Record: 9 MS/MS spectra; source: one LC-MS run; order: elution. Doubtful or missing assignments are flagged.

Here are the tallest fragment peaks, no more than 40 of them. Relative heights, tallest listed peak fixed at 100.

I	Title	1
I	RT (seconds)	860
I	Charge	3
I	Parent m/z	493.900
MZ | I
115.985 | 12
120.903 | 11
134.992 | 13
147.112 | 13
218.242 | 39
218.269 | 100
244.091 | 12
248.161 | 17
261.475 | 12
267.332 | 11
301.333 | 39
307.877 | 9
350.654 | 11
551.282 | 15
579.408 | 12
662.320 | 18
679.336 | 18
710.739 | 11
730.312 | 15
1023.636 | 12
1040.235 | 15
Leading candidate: ENRDQSAQCTVTK - 0.99
Mods: none | Calculated mass: 1478.6784 Da | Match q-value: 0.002 | Protein match: E3 ubiquitin-protein ligase HUWE1 (Huwe1, Q7TMY8) | Neutral mass: 1478.678 Da
Peaks accounted for:
| m/z | ion |
|---|---|
| 147.11 | y1 |
| 244.09 | b2 |
| 248.16 | y2 |
| 551.28 | y5 |
| 662.32 | y6-NH3 |
| 679.34 | y6 |
| 730.31 | b6 |

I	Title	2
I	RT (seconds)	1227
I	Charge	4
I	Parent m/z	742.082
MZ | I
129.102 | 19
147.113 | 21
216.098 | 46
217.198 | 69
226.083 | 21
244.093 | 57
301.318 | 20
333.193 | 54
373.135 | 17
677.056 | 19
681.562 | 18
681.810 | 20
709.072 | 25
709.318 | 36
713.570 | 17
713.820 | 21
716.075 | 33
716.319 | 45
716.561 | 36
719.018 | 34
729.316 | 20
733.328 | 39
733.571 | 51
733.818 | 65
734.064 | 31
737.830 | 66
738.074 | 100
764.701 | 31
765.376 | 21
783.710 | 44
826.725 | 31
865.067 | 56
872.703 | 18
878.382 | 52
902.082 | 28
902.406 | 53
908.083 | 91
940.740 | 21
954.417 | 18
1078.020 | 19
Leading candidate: NEEDEGHSNSSPRHTEAAAAQREEWK - 0.90
Mods: none | Calculated mass: 2964.2983 Da | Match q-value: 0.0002 | Protein match: Heterogeneous nuclear ribonucleoprotein D0 (Hnrnpd, Q60668) | Neutral mass: 2964.299 Da
Peaks accounted for:
| m/z | ion |
|---|---|
| 129.10 | y1-H2O |
| 147.11 | y1 |
| 216.10 | a2 |
| 226.08 | b2-H2O |
| 244.09 | b2 |
| 333.19 | y2 |
| 373.14 | b3 |
| 713.57 | y25++++ |
| 713.82 | y25++++ isotope |
| 719.02 | y19+++ |
| 737.83 | prec-NH3++++ |
| 738.07 | prec-NH3++++ isotope |
| 764.70 | y20+++ |
| 783.71 | y21+++ |
| 826.73 | y22+++ |
| 865.07 | y23+++ |
| 878.38 | b24+++ |
| 908.08 | y24+++ |
| 1078.02 | y19++ |

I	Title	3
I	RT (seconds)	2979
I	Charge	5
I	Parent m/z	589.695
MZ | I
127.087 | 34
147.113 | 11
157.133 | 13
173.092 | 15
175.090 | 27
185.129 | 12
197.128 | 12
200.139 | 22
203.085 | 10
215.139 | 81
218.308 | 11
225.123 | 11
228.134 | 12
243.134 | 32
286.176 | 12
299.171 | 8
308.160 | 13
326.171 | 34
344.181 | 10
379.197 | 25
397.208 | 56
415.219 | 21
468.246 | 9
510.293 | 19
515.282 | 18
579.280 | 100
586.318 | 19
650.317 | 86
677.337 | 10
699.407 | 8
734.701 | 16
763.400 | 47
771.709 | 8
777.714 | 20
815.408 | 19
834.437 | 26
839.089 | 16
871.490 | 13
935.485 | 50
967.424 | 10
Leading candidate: AMNLALETAAAQRHAADTQSSSTRSIDK - 0.90
Mods: none | Calculated mass: 2943.4468 Da | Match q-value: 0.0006 | Protein match: Disks large-associated protein 2 (Dlgap2, Q8BJ42) | Neutral mass: 2943.439 Da
Peaks accounted for:
| m/z | ion |
|---|---|
| 147.11 | y1 |
| 175.09 | a2 |
| 203.09 | b2 |
| 299.17 | NLA internal |
| 677.34 | y19+++ |
| 734.70 | y21+++ |
| 777.71 | y22+++ |
| 815.41 | y23+++ |
| 839.09 | y24+++ |
Likely co-fragmented peptide: EITALAPSTM(+15.99)K (2+), giving b2 243.13, b3 344.18, b4 415.22, y5 579.28, y6 650.32, y7 763.40, y8 834.44, y9 935.49

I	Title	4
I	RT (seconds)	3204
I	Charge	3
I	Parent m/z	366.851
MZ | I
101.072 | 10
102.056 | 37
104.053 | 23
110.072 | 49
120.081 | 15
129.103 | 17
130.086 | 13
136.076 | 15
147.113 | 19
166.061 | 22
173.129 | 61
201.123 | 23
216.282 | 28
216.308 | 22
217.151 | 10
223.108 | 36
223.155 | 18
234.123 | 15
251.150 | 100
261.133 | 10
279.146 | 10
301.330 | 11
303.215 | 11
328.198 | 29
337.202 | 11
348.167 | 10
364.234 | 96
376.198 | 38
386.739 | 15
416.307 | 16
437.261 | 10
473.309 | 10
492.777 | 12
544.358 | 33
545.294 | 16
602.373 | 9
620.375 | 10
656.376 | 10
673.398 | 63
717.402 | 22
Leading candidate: MSYDLWRK - 0.90
Mods: none | Calculated mass: 1097.5328 Da | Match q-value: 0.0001 | Protein match: Vacuolar protein sorting-associated protein 33B (Vps33b, P59016) | Neutral mass: 1097.531 Da
Peaks accounted for:
| m/z | ion |
|---|---|
| 104.05 | imm. M |
| 129.10 | y1-H2O |
| 130.09 | y1-NH3 |
| 136.08 | imm. Y |
| 147.11 | y1 |
| 303.22 | y2 |
| 602.37 | y4 |
| 717.40 | y5 |

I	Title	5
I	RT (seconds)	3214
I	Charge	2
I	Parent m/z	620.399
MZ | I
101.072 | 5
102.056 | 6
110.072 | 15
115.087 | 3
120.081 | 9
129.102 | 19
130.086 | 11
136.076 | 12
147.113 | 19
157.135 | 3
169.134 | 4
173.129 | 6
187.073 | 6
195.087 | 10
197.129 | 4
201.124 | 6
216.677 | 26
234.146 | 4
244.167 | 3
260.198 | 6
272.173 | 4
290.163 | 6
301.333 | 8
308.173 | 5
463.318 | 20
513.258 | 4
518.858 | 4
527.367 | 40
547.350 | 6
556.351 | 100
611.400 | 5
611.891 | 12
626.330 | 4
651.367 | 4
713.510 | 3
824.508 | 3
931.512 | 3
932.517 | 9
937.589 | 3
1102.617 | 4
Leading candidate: ADLARLAIIRK - 0.99
Mods: none | Calculated mass: 1238.7823 Da | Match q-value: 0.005 | Protein match: 28 kDa heat- and acid-stable phosphoprotein (Pdap1, Q3UHX2) | Neutral mass: 1238.783 Da
Peaks accounted for:
| m/z | ion |
|---|---|
| 129.10 | y1-H2O |
| 130.09 | y1-NH3 |
| 147.11 | y1 |
| 187.07 | b2 |
| 518.86 | y9-NH3++ |
| 527.37 | y9++ |
| 547.35 | b10++ |
| 611.40 | prec-H2O++ |
| 611.89 | prec-NH3++ |
| 713.51 | y6 |
| 824.51 | b8 |
| 937.59 | b9 |

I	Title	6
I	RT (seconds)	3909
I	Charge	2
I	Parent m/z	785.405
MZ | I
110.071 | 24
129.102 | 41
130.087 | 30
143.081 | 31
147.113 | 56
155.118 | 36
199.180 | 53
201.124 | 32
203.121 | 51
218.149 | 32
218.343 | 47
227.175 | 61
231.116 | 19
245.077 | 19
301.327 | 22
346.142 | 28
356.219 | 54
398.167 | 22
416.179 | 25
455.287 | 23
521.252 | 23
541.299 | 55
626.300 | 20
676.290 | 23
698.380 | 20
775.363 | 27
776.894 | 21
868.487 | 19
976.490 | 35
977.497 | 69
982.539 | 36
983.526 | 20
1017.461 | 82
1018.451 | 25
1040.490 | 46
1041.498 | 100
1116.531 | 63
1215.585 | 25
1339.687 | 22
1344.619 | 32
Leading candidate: VMDELNGLHTELAK - 0.90
Mods: none | Calculated mass: 1568.7868 Da | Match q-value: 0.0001 | Protein match: DCC-interacting protein 13-beta (Appl2, Q8K3G9) | Neutral mass: 1568.795 Da
Peaks accounted for:
| m/z | ion |
|---|---|
| 110.07 | imm. H |
| 129.10 | y1-H2O |
| 130.09 | y1-NH3 |
| 147.11 | y1 |
| 201.12 | y2-NH3 |
| 203.12 | a2 |
| 218.15 | y2 |
| 231.12 | b2 |
| 346.14 | b3 |
| 698.38 | y6 |
| 776.89 | prec-NH3++ |
| 868.49 | y8 |
| 982.54 | y9 |
| 1339.69 | y12 |

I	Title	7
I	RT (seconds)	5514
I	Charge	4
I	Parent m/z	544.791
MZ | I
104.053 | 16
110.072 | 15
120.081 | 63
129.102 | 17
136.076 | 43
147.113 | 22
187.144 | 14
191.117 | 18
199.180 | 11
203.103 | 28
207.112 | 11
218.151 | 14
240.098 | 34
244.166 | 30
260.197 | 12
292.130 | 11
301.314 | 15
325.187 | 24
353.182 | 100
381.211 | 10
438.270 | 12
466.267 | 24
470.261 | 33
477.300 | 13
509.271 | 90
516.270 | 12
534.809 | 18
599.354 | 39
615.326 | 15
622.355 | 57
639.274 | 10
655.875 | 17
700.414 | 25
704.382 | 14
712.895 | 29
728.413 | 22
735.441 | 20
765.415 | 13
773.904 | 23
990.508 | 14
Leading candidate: AFEQYLNLEDSRLLSHLK - 0.90
Mods: none | Calculated mass: 2175.1324 Da | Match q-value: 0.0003 | Protein match: TBC1 domain family member 7 (Tbc1d7, Q9D0K0) | Neutral mass: 2175.135 Da
Peaks accounted for:
| m/z | ion |
|---|---|
| 110.07 | imm. H |
| 120.08 | imm. F |
| 129.10 | y1-H2O |
| 136.08 | imm. Y |
| 147.11 | y1 |
| 191.12 | a2 |
| 260.20 | y2 |
| 470.26 | LNLE internal |
| 477.30 | y8++ |
| 534.81 | y9++ |
| 639.27 | b5 |
| 655.88 | y11++ |
| 704.38 | y12-NH3++ |
| 712.90 | y12++ |

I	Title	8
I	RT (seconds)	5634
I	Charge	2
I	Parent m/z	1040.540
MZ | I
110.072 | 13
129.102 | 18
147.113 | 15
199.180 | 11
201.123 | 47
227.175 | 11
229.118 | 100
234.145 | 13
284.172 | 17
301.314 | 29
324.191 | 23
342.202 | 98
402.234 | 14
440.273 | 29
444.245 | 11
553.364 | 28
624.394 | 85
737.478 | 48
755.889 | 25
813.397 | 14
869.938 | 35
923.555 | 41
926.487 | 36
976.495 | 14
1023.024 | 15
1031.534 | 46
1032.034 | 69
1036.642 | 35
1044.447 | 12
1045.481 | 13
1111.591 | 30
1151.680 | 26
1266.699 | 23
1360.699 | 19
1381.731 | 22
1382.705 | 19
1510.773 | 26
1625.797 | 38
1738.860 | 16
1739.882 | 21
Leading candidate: EVLLDEDDDLWIALRHK - 0.99
Mods: none | Calculated mass: 2079.0637 Da | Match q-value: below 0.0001 | Protein match: Syntaxin-binding protein 1 (Stxbp1, O08599) | Neutral mass: 2079.065 Da
Peaks accounted for:
| m/z | ion |
|---|---|
| 110.07 | imm. H |
| 129.10 | y1-H2O |
| 147.11 | y1 |
| 199.18 | LL-CO internal |
| 201.12 | a2 |
| 227.18 | LL internal |
| 229.12 | b2 |
| 284.17 | y2 |
| 324.19 | b3-H2O |
| 342.20 | b3 |
| 440.27 | y3 |
| 553.36 | y4 |
| 624.39 | y5 |
| 737.48 | y6 |
| 755.89 | y12++ |
| 813.40 | y13++ |
| 869.94 | y14++ |
| 923.56 | y7 |
| 926.49 | y15++ |
| 1031.53 | prec-H2O++ |
| 1032.03 | prec-NH3++ |
| 1036.64 | y8 |
| 1044.45 | b9 |
| 1151.68 | y9 |
| 1266.70 | y10 |
| 1381.73 | y11 |
| 1510.77 | y12 |
| 1625.80 | y13 |
| 1738.86 | y14 |

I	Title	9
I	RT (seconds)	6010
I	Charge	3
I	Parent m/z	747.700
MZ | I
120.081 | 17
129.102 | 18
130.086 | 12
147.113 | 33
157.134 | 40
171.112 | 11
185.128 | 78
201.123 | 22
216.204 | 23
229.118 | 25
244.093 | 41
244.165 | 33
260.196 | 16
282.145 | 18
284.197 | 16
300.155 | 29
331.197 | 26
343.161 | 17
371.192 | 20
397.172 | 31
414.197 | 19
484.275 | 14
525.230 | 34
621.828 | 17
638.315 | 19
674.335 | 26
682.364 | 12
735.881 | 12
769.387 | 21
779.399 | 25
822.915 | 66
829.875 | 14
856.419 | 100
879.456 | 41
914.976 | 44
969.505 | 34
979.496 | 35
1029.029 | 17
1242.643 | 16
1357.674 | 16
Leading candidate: AIVDALPPPCESACSLPTDVDK - 0.60
Neutral mass: 2240.078 Da
Peaks accounted for:
| m/z | ion |
|---|---|
| 129.10 | y1-H2O |
| 130.09 | y1-NH3 |
| 147.11 | y1 |
| 157.13 | a2 |
| 185.13 | b2 |
| 284.20 | b3 |
| 674.34 | y6 |
| 829.88 | y16++ |

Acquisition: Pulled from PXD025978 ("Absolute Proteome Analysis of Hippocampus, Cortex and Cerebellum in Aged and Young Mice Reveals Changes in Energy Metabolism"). Source organism: Mus musculus. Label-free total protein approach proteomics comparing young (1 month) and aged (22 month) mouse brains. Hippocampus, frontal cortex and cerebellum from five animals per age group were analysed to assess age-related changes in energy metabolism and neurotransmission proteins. Sample conditions: strain: C57BL/10J; extract: SDS lysate, MED FASP LysC and trypsin digest. The protease used was trypsin. Run on Q Exactive HF, fragmented with HCD.